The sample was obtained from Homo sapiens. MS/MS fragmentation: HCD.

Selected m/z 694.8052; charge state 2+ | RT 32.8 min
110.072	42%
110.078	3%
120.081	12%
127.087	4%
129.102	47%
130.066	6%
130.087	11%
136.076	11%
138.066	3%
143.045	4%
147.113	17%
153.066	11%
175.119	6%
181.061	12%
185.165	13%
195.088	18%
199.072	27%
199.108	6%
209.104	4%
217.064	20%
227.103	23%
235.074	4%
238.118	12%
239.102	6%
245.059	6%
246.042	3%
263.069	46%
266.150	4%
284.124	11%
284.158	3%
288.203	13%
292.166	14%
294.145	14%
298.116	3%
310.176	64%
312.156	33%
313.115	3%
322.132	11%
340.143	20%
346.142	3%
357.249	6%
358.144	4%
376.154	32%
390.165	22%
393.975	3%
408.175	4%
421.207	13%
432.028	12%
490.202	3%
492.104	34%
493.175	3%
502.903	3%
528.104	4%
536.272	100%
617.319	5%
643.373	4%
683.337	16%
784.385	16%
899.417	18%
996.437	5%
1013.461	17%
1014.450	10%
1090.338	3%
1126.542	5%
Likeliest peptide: M[+15.9949]DLNDTFPEYK
Posterior probability: 99%
Formula: C61H89N13O22S
Theoretical neutral mass: 1387.5966 Da
Mass error: -0.5 ppm
Bonds covered: 8 of 10
Protein match: Guanine deaminase (GDA, Q9Y2T3)
Location: 171-181
Precursor neutral mass: 1387.596 Da
Fragment assignments:
110.072	42% ?
110.078	3% ?
120.081	12% immonium F
127.087	4% ?
129.102	47% y1-H2O
130.066	6% ?
130.087	11% y1-NH3
136.076	11% immonium Y
138.066	3% ?
143.045	4% ?
147.113	17% y1
153.066	11% ?
175.119	6% ?
181.061	12% ?
185.165	13% ?
195.088	18% ?
199.072	27% b2-CH4SO
199.108	6% int(PE-CO)
209.104	4% ?
217.064	20% ?
227.103	23% int(PE)
235.074	4% a2
238.118	12% ?
239.102	6% ?
245.059	6% b2-H2O
246.042	3% ?
263.069	46% b2
266.150	4% ?
284.124	11% ?
284.158	3% ?
288.203	13% ?
292.166	14% y2-H2O
294.145	14% ?
298.116	3% ?
310.176	64% y2
312.156	33% b3-CH4SO
313.115	3% ?
322.132	11% ?
340.143	20% ?
346.142	3% ?
357.249	6% ?
358.144	4% b3-H2O
376.154	32% b3
390.165	22% int(PEY)
393.975	3% ?
408.175	4% ?
421.207	13% y3-H2O
432.028	12% ?
490.202	3% ?
492.104	34% ?
493.175	3% ?
502.903	3% ?
528.104	4% ?
536.272	100% y4
617.319	5% ?
643.373	4% ?
683.337	16% y5
784.385	16% y6
899.417	18% y7
996.437	5% y8-NH3
1013.461	17% y8
1014.450	10% ?
1090.338	3% ?
1126.542	5% y9